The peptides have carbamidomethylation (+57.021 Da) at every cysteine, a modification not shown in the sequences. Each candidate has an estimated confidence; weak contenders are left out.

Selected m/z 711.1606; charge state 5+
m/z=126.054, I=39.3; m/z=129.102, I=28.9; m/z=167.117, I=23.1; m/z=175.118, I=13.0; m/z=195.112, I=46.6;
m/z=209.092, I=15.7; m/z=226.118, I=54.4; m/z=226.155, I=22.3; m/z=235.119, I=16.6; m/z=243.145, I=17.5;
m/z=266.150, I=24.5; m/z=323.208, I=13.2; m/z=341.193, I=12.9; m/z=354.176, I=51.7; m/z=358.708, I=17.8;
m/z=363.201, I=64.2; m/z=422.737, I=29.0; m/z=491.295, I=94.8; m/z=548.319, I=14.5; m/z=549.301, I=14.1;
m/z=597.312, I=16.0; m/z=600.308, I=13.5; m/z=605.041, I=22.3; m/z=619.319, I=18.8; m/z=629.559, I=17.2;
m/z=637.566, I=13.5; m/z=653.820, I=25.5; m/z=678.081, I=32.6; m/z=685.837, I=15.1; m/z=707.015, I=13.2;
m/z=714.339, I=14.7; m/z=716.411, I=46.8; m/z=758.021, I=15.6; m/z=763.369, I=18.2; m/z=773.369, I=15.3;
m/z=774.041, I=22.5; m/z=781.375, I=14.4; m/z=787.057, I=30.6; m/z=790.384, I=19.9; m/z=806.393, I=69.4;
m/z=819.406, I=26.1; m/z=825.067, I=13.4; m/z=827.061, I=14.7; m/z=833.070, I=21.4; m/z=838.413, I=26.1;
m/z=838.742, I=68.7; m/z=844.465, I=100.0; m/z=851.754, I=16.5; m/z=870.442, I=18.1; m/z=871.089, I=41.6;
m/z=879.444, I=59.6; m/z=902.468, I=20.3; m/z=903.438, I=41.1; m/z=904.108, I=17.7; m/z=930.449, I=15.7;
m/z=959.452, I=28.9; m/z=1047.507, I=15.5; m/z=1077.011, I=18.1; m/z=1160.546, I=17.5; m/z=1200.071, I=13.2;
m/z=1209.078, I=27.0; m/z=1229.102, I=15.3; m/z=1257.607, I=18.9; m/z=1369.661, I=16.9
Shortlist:
- KPPPAPQQPPPPPAPHPQQHPQQHPQN(deam)QAHGKG, probability 0.40
- KPPPAPQQPPPPPAPHPQQHPQ(deam)QHPQNQAHGKG, probability 0.15
- KPPPAPQQPPPPPAPHPQQHPQQ(deam)HPQNQAHGKG, probability 0.15
- KPPPAPQQPPPPPAPHPQQHPQQHPQ(deam)NQAHGKG, probability 0.10
Positional isomers that this scan does not fully resolve.
From protein: Cytoskeleton-associated protein 4 (CKAP4, Q07065)
Protein's organism: Homo sapiens
Neutral mass: 3550.767 Da
Ions assigned for the leading candidate: 226.16 b2 | 243.15 y3-18 | 266.15 PPA internal | 323.21 b3 | 354.18 PQQ internal | 358.71 b7^2 | 363.20 PPPA internal | 422.74 b8^2 | 491.30 b5 | 597.31 y6 | 619.32 PPAPQQ internal | 714.34 y13^2 | 716.41 b7 | 774.04 y21^3 | 806.39 y22^3 | 838.74 y23^3 | 844.47 b8 | 871.09 y24^3 | 903.44 y25^3 | 959.45 y17^2 | 1160.55 y21^2 | 1209.08 y22^2 | 1257.61 y23^2

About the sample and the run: Biological source: Homo sapiens. Recorded for this sample: clinical group: histologically normal; time: fetal; material: testis; extract: basic reversed-phase peptide fractionation; method: basic reversed-phase fractionation, LTQ Orbitrap Elite; fraction: 27. Method used for fragmentation: HCD.